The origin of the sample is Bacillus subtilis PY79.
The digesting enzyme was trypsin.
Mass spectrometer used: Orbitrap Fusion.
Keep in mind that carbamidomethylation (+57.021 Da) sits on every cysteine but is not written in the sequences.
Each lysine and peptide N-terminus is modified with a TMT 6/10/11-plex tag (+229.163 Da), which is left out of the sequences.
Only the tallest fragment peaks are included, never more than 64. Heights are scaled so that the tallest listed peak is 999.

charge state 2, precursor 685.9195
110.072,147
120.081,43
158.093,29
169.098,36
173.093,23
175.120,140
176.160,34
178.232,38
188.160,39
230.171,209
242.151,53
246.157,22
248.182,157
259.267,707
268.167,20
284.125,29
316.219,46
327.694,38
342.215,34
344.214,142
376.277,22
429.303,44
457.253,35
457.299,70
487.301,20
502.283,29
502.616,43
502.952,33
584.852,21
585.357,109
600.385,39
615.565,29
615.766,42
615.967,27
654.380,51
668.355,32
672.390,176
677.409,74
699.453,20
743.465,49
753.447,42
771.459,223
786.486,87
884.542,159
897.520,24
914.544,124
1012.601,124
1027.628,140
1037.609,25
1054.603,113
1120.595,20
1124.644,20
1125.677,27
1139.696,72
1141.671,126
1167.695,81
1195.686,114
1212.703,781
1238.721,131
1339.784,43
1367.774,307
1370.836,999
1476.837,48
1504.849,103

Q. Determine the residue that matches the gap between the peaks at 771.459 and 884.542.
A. The gap comes to 113.083. The residue that fits is leucine or isoleucine (L/I), residue mass 113.084.

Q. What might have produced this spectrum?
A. {"NLQSVLQLAR": "99%"}

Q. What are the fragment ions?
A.
- y1-NH3, 158.093
- y1, 175.120
- whole tag, 230.171
- y2, 246.157
- a1, 316.219
- y3-NH3, 342.215
- b1, 344.214
- a2, 429.303
- b2, 457.299
- y4, 487.301
- b3, 585.357
- y5, 600.385
- b4-H2O, 654.380
- b4, 672.390
- parent-NH3 2+, 677.409
- y6, 699.453
- a5, 743.465
- b5-H2O, 753.447
- b5, 771.459
- y7, 786.486
- b6, 884.542
- y8-NH3, 897.520
- y8, 914.544
- b7, 1012.601
- y9, 1027.628
- b8, 1125.677
- parent, 1370.836

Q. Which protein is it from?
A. Ribonuclease J2 (rnjB, O31760), residues 259 to 268.

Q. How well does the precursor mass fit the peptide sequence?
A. A theoretical m/z of 685.9195 puts the error at 0.0 ppm.

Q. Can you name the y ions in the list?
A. y1, y2, y4, y5, y6, y7, y8 and y9.

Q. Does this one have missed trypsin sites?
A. Missed sites: 0.